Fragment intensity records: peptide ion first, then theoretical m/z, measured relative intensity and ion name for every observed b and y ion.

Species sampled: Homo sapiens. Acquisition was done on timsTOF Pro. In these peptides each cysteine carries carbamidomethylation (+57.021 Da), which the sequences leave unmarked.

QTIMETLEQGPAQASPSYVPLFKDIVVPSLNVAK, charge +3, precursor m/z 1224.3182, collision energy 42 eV
343.198 / 589 = b3
728.430 / 380 = y7
817.412 / 504 = b7
820.493 / 729 = y15²⁺
870.027 / 589 = y16²⁺
946.455 / 651 = b8
1222.183 / 70 = y23²⁺
1363.250 / 1000 = y26²⁺
1427.771 / 395 = y27²⁺

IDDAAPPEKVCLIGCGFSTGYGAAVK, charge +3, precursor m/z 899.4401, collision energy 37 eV
388.255 / 482 = y4
427.224 / 856 = y9²⁺
486.219 / 65 = b5
583.272 / 460 = b6
680.325 / 1000 = b7
766.409 / 1000 = y8
848.905 / 65 = b16²⁺
1292.115 / 151 = y25²⁺

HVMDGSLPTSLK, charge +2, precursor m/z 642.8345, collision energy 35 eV
448.277 / 689 = y4
483.202 / 544 = b4
545.329 / 645 = y5
627.255 / 855 = b6
740.340 / 656 = b7
802.467 / 444 = y8
917.494 / 855 = y9
938.440 / 1000 = b9
1025.472 / 256 = b10
1048.534 / 344 = y10
1147.603 / 533 = y11

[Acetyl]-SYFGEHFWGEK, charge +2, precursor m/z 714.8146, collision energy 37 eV
293.113 / 1000 = b2
440.182 / 830 = b3
497.203 / 542 = b4
519.256 / 542 = y4
666.325 / 479 = y5
763.305 / 734 = b6
803.383 / 319 = y6
932.426 / 436 = y7
989.448 / 596 = y8
1096.452 / 596 = b8
1136.516 / 649 = y9

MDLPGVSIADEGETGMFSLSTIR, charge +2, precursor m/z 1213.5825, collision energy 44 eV
476.283 / 778 = y4
613.301 / 717 = b6
700.333 / 626 = b7
813.417 / 1000 = b8
1128.524 / 788 = b11
1298.641 / 475 = y12
1314.588 / 616 = b13
1427.683 / 535 = y13
1613.748 / 939 = y15

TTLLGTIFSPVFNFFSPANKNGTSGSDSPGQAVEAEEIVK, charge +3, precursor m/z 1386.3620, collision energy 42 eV
617.350 / 525 = y5
688.388 / 358 = y6
700.424 / 500 = b7
817.430 / 467 = y7
847.492 / 375 = b8
934.524 / 1000 = b9
987.536 / 283 = y9
1177.613 / 675 = b22²⁺